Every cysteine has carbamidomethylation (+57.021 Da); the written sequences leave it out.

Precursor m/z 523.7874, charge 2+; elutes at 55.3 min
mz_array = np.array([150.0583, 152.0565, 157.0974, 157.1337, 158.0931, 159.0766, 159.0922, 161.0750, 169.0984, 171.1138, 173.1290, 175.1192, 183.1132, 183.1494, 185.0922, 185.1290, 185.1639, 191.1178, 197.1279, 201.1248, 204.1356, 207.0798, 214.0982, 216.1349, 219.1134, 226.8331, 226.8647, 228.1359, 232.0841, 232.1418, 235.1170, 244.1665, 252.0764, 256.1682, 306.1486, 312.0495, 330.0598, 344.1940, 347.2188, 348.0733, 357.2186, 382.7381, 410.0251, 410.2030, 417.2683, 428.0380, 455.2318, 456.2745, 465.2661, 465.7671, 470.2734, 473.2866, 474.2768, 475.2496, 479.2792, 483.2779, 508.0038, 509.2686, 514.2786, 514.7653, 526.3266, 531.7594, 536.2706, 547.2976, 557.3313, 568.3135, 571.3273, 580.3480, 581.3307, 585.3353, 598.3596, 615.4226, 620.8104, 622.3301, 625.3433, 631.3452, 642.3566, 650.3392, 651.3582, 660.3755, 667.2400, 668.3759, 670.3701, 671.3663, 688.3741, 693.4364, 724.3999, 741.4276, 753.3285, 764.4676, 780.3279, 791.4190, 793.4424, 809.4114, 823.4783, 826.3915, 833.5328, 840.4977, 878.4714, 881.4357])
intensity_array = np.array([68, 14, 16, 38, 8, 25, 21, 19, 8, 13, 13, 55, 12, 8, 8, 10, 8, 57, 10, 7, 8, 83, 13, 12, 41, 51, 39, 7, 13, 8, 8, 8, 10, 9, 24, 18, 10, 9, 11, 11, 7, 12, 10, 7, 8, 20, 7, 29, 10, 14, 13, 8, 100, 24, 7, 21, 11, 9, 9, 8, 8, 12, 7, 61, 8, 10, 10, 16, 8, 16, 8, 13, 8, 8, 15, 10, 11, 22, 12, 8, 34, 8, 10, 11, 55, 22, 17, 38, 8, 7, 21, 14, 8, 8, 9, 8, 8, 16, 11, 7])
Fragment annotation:
  150.06 y1 +M
  207.08 y2 +G
  306.15 y3 +V
  216.13 b2 +SK
  344.19 b3 +Q
  585.34 b5 +QI
  642.36 b6 +G
  741.43 b7 +V
  840.50 b8 +V
  568.31 b5-17
  724.40 b7-17
Top hit: SKQQIGVVGM [0.99]
Molecular formula: C44H79N13O14S
Calculated monoisotopic mass: 1045.5590 Da
Cleavages seen: 7 of 9
From protein: 6-phosphogluconate dehydrogenase, decarboxylating (gnd, P00350)
Protein's organism: Escherichia coli
Neutral mass: 1045.560 Da
Stretches of unproven order: S1-K2, Q4-I5

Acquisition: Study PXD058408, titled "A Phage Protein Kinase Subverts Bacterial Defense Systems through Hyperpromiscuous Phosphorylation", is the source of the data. The sample under study is from Escherichia coli. The sample: material: cells. Peptides were generated by digestion with trypsin. Peptides were fragmented with HCD.